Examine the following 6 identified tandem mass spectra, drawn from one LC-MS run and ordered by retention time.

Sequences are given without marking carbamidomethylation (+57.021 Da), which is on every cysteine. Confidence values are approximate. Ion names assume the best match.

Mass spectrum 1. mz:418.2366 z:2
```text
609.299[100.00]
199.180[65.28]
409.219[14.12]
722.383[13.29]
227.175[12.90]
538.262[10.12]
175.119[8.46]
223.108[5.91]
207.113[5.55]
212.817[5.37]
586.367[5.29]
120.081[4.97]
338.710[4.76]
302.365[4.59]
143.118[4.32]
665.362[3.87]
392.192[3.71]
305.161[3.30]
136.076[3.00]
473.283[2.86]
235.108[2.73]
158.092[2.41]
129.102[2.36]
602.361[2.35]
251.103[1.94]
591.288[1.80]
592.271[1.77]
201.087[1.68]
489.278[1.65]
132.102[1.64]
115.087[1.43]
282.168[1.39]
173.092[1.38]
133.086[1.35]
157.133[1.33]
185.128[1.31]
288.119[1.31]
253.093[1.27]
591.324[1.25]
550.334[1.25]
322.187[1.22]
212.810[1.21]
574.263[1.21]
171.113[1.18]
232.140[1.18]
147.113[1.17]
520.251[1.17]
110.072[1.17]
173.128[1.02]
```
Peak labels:
- y1 +R, 175.119
- y2 +F, 322.187
- y3 +S, 409.219
- y4 +E, 538.262
- y5 +A, 609.299
- y6 +I, 722.383
- b2 +LI, 227.175
- y1-NH3, 158.092
- y2-NH3, 305.161
- y3-NH3, 392.192
- y4-H2O, 520.251
- y5-H2O, 591.288
- y5-NH3, 592.271
- a2, 199.180
- int IA-CO, 157.133
- int AE-CO, 173.092
- int IA, 185.128
- int AE, 201.087
- int SF-CO, 207.113
- int SF, 235.108
- int AES, 288.119
- Imm-F, 120.081
Potential peptides: {"LIAESFR": "almost certain, 99%"}
Protein match: Phosphatidylglycerol--prolipoprotein diacylglyceryl transferase (lgt, Q5ZRL2)
Species: Legionella pneumophila

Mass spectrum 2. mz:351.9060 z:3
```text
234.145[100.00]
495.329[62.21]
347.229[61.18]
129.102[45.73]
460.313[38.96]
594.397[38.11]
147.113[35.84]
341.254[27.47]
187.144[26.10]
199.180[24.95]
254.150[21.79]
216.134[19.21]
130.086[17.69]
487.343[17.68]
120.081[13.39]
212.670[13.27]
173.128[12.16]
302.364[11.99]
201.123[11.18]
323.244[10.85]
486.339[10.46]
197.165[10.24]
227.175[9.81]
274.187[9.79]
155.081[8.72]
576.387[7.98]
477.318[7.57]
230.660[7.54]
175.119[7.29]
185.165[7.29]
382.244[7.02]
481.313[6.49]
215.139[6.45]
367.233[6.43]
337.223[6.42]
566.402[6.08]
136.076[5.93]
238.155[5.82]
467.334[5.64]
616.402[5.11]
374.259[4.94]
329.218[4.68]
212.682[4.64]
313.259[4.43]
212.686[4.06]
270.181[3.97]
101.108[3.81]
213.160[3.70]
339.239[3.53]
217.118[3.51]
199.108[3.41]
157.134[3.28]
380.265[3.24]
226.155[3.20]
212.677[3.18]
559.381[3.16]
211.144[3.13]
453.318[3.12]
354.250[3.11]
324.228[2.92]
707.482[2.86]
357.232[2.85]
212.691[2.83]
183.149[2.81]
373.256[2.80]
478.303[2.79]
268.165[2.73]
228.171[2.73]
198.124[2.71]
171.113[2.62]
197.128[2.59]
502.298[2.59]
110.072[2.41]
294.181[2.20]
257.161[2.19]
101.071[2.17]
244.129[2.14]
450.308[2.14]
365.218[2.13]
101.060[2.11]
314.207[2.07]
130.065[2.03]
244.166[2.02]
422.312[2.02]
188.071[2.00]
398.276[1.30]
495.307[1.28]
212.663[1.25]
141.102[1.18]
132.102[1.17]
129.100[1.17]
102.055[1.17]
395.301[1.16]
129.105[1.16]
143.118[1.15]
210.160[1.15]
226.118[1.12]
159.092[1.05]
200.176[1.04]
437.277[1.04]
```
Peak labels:
- y1 +K, 147.113
- y2 +S, 234.145
- y3 +I, 347.229
- y4 +I, 460.313
- y4++, 230.660
- y5 +V, 559.381
- y6 +G, 616.402
- y7++ +P, 357.232
- b2 +KV, 228.171
- b3 +I, 341.254
- b5 +PG, 495.329
- b6 +V, 594.397
- b7 +I, 707.482
- y1-H2O, 129.102
- y1-NH3, 130.086
- y2-H2O, 216.134
- y2-NH3, 217.118
- y3-H2O, 329.218
- b2-H2O, 210.160
- b2-NH3, 211.144
- b3-H2O, 323.244
- b3-NH3, 324.228
- b5-H2O, 477.318
- b5-NH3, 478.303
- b6-H2O, 576.387
- a1, 101.108
- a2, 200.176
- a3, 313.259
- a5, 467.334
- a6, 566.402
- int PG, 155.081
- int IS-CO, 173.128
- int VI-CO, 185.165
- int II-CO, 199.180
- int IS, 201.123
- int VI, 213.160
- int II, 227.175
- int PGV, 254.150
- int IPG, 268.165
- int GVI, 270.181
- int IIS, 314.207
- int VIPG, 367.233
Potential peptides: {"KVIPGVIISK": "almost certain, 99%"}
Protein match: Uncharacterized protein (C3928_07205, A0A0C9MJM3)
Species: Legionella pneumophila

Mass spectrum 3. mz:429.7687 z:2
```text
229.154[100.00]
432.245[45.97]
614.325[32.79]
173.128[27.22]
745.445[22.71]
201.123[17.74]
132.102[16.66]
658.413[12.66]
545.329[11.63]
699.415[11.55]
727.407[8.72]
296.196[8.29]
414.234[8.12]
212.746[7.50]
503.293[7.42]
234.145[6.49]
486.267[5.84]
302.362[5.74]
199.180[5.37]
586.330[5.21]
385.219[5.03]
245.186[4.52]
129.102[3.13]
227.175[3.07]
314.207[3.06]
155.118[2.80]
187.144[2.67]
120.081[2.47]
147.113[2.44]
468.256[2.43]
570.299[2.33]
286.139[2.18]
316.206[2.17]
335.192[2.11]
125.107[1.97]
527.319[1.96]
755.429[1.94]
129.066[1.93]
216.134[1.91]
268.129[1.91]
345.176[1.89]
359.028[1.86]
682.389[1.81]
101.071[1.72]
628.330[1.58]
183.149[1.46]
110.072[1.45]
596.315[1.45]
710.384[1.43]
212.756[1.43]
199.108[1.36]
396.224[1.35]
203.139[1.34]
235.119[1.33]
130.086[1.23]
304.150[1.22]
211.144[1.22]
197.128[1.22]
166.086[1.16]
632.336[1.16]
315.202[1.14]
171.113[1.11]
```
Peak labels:
- y1 +K, 147.113
- y2 +S, 234.145
- y3 +T, 335.192
- y4 +P, 432.245
- y5 +L, 545.329
- y6 +L, 658.413
- y7 +S, 745.445
- b2 +LS, 201.123
- b3 +L, 314.207
- y1-H2O, 129.102
- y1-NH3, 130.086
- y2-H2O, 216.134
- y4-H2O, 414.234
- y5-H2O, 527.319
- b3-H2O, 296.196
- a2, 173.128
- int PTS-H2O, 268.129
- int PTS, 286.139
Potential peptides: {"LSLLPTSK": "almost certain, 99%"}
Protein match: Ubiquinone biosynthesis accessory factor UbiJ (ubiJ, A0AAN5PFX0)
Species: Legionella pneumophila

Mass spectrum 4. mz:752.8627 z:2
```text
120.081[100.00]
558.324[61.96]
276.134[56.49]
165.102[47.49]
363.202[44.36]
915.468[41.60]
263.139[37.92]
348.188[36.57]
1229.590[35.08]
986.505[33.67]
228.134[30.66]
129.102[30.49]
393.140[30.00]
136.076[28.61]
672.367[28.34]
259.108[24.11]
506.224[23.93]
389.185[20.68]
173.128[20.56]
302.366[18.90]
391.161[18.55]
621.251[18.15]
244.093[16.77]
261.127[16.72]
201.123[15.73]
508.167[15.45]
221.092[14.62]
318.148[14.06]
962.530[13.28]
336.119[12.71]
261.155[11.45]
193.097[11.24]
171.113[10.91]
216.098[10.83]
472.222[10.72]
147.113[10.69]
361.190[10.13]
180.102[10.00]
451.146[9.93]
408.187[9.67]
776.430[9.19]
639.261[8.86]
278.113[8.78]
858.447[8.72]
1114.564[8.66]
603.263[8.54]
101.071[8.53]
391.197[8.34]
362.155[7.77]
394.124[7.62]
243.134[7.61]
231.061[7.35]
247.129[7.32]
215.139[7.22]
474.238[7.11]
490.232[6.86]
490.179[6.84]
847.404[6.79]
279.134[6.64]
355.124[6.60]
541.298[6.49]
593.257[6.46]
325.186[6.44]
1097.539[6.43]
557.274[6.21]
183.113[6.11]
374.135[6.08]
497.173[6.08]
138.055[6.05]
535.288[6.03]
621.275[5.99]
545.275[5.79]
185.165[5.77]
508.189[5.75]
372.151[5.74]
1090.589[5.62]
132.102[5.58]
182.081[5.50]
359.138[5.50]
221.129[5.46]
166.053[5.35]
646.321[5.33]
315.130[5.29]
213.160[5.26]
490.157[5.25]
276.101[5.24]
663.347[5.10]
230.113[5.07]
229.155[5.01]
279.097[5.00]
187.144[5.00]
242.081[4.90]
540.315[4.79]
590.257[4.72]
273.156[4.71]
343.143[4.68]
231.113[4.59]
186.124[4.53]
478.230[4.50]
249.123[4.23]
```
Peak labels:
- y1 +K, 147.113
- y2 +N, 261.155
- y3 +S, 348.188
- y5 +PI, 558.324
- y6 +N, 672.367
- y7 +W, 858.447
- y8 +G, 915.468
- y9 +A, 986.505
- y10 +Q, 1114.564
- y11 +D, 1229.590
- b2 +FQ, 276.134
- b3 +D, 391.161
- b5 +QA, 590.257
- y1-H2O, 129.102
- y5-H2O, 540.315
- y5-NH3, 541.298
- y10-NH3, 1097.539
- b2-NH3, 259.108
- b3-NH3, 374.135
- int DQA, 315.130
- int NPI, 325.186
- int QDQ, 372.151
- Imm-Q, 101.071
- Imm-F, 120.081
Potential peptides: {"FQDQAGWNPISNK": "almost certain, 99%"}

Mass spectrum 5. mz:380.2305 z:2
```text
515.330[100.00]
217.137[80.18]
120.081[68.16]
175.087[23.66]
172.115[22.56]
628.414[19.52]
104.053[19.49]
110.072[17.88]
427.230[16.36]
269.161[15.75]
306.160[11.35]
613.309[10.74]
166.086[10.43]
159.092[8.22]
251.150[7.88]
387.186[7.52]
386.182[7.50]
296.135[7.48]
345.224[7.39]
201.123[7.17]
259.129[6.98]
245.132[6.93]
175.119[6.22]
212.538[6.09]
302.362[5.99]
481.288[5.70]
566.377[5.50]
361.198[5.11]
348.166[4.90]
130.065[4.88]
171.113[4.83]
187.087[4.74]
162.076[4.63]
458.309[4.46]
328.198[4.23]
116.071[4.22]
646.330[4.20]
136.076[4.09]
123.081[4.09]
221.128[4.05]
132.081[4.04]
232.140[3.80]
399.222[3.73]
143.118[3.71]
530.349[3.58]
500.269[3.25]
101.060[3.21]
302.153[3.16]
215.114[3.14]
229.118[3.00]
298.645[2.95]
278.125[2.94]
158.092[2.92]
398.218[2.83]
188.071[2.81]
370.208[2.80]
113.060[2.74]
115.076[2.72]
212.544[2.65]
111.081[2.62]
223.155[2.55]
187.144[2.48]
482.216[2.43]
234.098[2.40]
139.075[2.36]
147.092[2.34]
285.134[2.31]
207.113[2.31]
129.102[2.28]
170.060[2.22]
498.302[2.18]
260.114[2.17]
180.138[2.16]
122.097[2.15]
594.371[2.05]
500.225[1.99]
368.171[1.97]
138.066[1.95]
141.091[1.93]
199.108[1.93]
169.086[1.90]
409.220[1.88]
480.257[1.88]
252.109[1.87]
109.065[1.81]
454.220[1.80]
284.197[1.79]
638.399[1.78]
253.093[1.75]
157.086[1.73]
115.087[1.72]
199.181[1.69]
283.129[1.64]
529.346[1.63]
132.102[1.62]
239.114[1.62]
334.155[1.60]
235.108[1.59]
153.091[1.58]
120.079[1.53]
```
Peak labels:
- y1 +R, 175.119
- y2 +G, 232.140
- y3 +L, 345.224
- y4 +L, 458.309
- y5 +G, 515.330
- y6 +I, 628.414
- b2 +MI, 245.132
- b3 +G, 302.153
- y1-NH3, 158.092
- y2-NH3, 215.114
- y3-NH3, 328.198
- y5-NH3, 498.302
- a2, 217.137
- int IGL, 284.197
- Imm-M, 104.053
Potential peptides: {"MIGLLGR": "almost certain, 99%"}
Protein match: Large ribosomal subunit protein uL3 (rplC, Q5ZYP3)
Species: Legionella pneumophila

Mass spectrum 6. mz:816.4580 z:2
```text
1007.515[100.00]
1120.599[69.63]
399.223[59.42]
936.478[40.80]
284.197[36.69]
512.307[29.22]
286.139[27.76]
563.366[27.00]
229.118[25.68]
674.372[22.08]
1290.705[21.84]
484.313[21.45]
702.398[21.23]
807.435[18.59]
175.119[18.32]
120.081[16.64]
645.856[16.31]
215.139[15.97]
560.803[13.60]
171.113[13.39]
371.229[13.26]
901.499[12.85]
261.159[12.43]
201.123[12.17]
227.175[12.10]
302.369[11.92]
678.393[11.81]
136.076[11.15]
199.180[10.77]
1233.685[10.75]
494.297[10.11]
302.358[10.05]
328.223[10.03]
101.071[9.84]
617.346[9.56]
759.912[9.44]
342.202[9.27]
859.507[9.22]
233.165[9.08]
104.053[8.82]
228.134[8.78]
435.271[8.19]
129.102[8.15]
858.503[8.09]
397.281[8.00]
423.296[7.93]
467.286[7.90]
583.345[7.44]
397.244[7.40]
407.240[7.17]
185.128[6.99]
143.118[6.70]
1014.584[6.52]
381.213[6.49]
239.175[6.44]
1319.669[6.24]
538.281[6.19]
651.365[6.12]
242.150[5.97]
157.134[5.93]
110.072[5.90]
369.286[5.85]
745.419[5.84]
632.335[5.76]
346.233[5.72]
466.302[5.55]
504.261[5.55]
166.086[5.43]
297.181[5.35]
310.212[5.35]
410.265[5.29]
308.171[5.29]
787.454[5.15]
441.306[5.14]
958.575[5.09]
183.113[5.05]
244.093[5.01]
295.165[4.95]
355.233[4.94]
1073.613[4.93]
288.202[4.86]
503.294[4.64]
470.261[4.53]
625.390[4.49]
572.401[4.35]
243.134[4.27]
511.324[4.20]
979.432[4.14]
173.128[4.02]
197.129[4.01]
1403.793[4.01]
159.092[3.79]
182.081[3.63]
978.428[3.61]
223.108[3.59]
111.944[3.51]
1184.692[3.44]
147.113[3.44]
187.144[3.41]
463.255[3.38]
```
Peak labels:
- y1 +R, 175.119
- y2 +I, 288.202
- y3 +F, 435.271
- y4 +K, 563.366
- y5 +D, 678.393
- y6 +E, 807.435
- y7 +E, 936.478
- y8 +A, 1007.515
- y8++, 504.261
- y9 +L, 1120.599
- y9++, 560.803
- y10 +L, 1233.685
- y10++, 617.346
- y11 +G, 1290.705
- y11++, 645.856
- y12 +L, 1403.793
- y12++, 702.398
- y13++ +D, 759.912
- b2 +ID, 229.118
- b3 +L, 342.202
- b4 +G, 399.223
- b5 +L, 512.307
- b6 +L, 625.390
- b4-H2O, 381.213
- b5-H2O, 494.297
- a2, 201.123
- a4, 371.229
- a5, 484.313
- int LG-CO, 143.118
- int LA-CO, 157.134
- int LG, 171.113
- int LA, 185.128
- int LL-CO, 199.180
- int LL, 227.175
- int FI-CO, 233.165
- int FI, 261.159
- int LGL, 284.197
- int DLG, 286.139
- int GLLA, 355.233
- int LGLL, 397.281
- Imm-F, 120.081
Potential peptides: {"IDLGLLAEEDKFIR": "almost certain, 99%"}
Protein match: Type 4 adapter protein IcmW (icmW, Q5ZS31)
Species: Legionella pneumophila

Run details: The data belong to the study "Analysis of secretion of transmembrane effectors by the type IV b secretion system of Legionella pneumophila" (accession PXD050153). The biological material was derived from Legionella pneumophila. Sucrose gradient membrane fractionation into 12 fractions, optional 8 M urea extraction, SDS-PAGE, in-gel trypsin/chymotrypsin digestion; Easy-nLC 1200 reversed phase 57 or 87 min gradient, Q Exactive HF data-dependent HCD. Cleaved with trypsin. Fragment ions were generated by HCD.